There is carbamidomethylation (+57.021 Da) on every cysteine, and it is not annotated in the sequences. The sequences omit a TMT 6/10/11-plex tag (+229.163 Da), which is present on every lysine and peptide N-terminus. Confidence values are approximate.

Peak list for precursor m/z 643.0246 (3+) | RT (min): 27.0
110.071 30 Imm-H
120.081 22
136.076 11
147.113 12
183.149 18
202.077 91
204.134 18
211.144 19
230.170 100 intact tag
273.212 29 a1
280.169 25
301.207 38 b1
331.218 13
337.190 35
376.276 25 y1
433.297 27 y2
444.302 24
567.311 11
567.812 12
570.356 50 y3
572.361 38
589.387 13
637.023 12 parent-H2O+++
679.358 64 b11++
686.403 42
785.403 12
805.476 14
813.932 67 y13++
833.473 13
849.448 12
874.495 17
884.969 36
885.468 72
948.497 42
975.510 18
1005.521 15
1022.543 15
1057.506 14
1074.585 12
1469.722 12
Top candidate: APVVTVMGHVDHGK with a sodium ion in place of a proton (+21.982 Da) (unlocalised)
Confidence: weak, 40%
Next best: other, weak, 60%

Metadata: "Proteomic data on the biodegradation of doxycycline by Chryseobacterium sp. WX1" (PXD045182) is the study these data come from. The sample was taken from Chryseobacterium sp. P567. Recorded for this sample: strain: WX1; material: cells; time: 24 h; medium: doxycycline degradation medium. Protease: trypsin. The fragmentation method was HCD, and the measurements were made on Orbitrap Exploris 480.